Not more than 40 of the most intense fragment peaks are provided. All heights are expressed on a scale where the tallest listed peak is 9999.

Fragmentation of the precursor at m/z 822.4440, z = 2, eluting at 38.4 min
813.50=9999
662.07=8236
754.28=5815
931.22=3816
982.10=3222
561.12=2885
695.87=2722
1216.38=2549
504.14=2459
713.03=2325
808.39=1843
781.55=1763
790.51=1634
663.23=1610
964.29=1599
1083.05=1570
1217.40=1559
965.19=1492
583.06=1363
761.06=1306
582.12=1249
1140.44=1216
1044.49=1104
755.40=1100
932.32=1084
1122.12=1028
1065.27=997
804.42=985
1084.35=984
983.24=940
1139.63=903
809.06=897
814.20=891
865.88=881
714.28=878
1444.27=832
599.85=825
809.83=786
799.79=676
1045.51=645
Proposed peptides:
1. QADLGDIIGVTGPIM[Oxidation]K [near certain, 99%]
Mods: oxidation on M15
Mass error: +8.2 ppm
Bond coverage: 8 of 15
Source protein: Lysine--tRNA ligase (lysS, A0A2T5IPC8)
Residues: 111-126
Organism: Trichococcus patagoniensis
Order taken from the database: Q1-A2, D3-L4, G5-D6, I8-G9, P13-K16
Peak identities: 813.50 (prec-H2O^2); 662.07 (y6); 931.22 (y9); 982.10 (b10); 561.12 (y5); 695.87 (b7-NH3); 1216.38 (y12); 504.14 (y4); 713.03 (b7); 663.23 (y6 iso1); 964.29 (b10-H2O); 1217.40 (y12 iso1); 583.06 (b6-NH3); 761.06 (y7); 582.12 (b6-H2O); 1140.44 (b12); 1044.49 (y10); 932.32 (y9 iso1); 1065.27 (b11-H2O); 983.24 (b10 iso1); 809.06 (b8-NH3); 1444.27 (y14); 599.85 (b6 or y12-H2O^2); 1045.51 (y10 iso1)

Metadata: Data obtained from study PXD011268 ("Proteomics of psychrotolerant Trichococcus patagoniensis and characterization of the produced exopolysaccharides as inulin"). The sample under study is from Trichococcus patagoniensis. Sample conditions: strain: DSM 18806T; material: cells; treatment: growth at 0 °C; extract: French press lysate, in-gel tryptic digest; fraction: gel slice b. Enzyme used for proteolysis: trypsin. Fragmentation was carried out by CID, with LTQ Orbitrap as the instrument. Fragments were measured at unit resolution, so match them within 0.5 m/z.